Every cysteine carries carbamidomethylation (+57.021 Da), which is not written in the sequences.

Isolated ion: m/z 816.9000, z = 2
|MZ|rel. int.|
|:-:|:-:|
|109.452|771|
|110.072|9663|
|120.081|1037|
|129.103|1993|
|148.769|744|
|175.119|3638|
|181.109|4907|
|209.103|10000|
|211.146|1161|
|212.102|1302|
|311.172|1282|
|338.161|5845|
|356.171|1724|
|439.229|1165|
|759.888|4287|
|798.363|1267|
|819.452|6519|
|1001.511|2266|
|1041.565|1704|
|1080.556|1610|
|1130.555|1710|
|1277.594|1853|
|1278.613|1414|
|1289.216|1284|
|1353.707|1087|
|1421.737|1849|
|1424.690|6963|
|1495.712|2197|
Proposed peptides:
  HAFFEGLNWENIR (confidence 0.99)
Molecular formula: C76H105N21O20 | Theoretical neutral mass: 1631.7845 Da | Intensity explained: 61% | Cleavages seen: 6 of 12 | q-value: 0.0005 | Source protein: Serine/threonine-protein kinase MRCK beta (CDC42BPB, Q9Y5S2) | Stretches of unproven order: G6-I12
Annotation: {"H immonium": 110.072, "F immonium": 120.081, "y1": 175.119, "a2": 181.109, "b2": 209.103, "b3-H2O": 338.161, "b3": 356.171, "y8": 1001.511, "y9": 1130.555, "y11": 1424.690, "y12": 1495.712}

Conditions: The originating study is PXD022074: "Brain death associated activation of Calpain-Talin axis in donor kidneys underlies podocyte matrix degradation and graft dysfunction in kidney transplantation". Taxon: Homo sapiens. Sample conditions: run type: fraction series; material: kidney cortex biopsy, pooled; fraction: gel slice 05. The sample was digested using trypsin. Data were collected on Q Exactive HF.